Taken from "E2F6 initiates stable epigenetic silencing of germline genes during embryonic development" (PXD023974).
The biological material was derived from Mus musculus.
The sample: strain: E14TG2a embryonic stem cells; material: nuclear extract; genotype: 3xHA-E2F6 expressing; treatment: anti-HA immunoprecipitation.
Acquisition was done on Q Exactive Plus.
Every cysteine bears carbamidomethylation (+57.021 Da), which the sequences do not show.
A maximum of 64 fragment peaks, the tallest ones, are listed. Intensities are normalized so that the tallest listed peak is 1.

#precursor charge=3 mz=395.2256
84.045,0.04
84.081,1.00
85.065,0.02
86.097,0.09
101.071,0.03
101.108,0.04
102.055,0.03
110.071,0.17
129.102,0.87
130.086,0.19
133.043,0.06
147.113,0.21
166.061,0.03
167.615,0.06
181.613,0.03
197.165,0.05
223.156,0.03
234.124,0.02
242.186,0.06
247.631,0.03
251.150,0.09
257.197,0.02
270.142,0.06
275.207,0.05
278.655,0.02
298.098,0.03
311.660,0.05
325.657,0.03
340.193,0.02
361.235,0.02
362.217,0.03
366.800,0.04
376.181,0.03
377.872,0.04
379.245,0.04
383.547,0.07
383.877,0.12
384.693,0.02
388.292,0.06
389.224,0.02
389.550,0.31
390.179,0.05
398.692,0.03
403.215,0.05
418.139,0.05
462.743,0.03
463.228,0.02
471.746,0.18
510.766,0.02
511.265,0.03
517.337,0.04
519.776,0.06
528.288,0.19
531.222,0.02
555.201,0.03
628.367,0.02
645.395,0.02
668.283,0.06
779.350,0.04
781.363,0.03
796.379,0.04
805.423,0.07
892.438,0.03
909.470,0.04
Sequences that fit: {"KLHCQELKK": 0.99}
Formula: C51H90N16O14S; Theoretical neutral mass: 1182.6543 Da; Backbone bonds with an ion: 8 of 8; Protein: Guanine nucleotide-binding protein-like 3 (Gnl3, Q8CI11); Protein's organism: Mus musculus; Order taken from the database: none
Fragment ions: 147.11 y1; 275.21 y2; 388.29 y3; 517.34 y4; 645.40 y5; 805.42 y6; 403.22 y6²⁺; 471.75 y7²⁺; 528.29 y8²⁺; 242.19 b2; 379.25 b3; 270.14 b4²⁺; 796.38 b6; 398.69 b6²⁺; 909.47 b7; 129.10 y1-H2O; 130.09 y1-NH3; 257.20 y2-H2O; 628.37 y5-NH3; 462.74 y7-H2O²⁺; 463.23 y7-NH3²⁺; 519.78 y8-NH3²⁺; 361.24 b3-H2O; 362.22 b3-NH3; 181.61 b3-NH3²⁺; 325.66 b5-NH3²⁺; 779.35 b6-NH3; 390.18 b6-NH3²⁺; 892.44 b7-NH3; 510.77 b8-NH3²⁺; 101.11 a1; 389.22 precursor-H2O³⁺; 389.55 precursor-NH3³⁺; 223.16 LH-CO internal; 251.15 LH internal; 298.10 HC internal; 418.14 CQE internal; 531.22 CQEL internal; 555.20 HCQE internal; 84.05 E-H2O immonium; 84.08 K-NH3 immonium; 86.10 L/I immonium; 101.07 Q immonium; 102.06 E immonium; 110.07 H immonium; 133.04 C(cam) immonium